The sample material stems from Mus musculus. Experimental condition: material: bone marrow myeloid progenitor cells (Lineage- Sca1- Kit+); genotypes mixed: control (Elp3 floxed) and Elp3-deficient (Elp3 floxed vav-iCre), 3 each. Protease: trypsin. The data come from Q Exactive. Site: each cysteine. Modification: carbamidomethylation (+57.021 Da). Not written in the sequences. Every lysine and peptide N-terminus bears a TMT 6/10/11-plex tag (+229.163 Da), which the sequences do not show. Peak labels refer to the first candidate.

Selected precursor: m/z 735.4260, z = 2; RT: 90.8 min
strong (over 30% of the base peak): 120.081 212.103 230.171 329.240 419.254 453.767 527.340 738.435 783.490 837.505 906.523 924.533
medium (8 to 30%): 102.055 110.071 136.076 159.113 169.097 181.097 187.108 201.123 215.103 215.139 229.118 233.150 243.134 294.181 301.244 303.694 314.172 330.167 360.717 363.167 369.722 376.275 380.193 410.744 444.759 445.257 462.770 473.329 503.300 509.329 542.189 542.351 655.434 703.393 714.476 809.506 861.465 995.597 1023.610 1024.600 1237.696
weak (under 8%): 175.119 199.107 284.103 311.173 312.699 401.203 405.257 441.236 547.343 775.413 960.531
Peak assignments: y1-H2O 102.055 | y2-H2O 215.139 | whole tag 230.171 | y2 233.150 | a1 301.244 | internal-PNV 311.173 | internal-VVD 314.172 | b1 329.240 | y3-H2O 330.167 | internal-SVVD 401.203 | b3-H2O 509.329 | b3 527.340 | b5 738.435 | a6 809.506 | b6 837.505 | b7-H2O 906.523 | b7 924.533 | b8 1023.610 | b10 1237.696
Top candidate: VPTPNVSVVDLT
Match confidence: near certain
Could also be: none close
PTMs: only the fixed ones
Elemental formula: C63[13C]4H113N14[15N]O21
Share of listed intensity explained: 44%
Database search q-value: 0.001
Peptide ends: one end was not made by the enzyme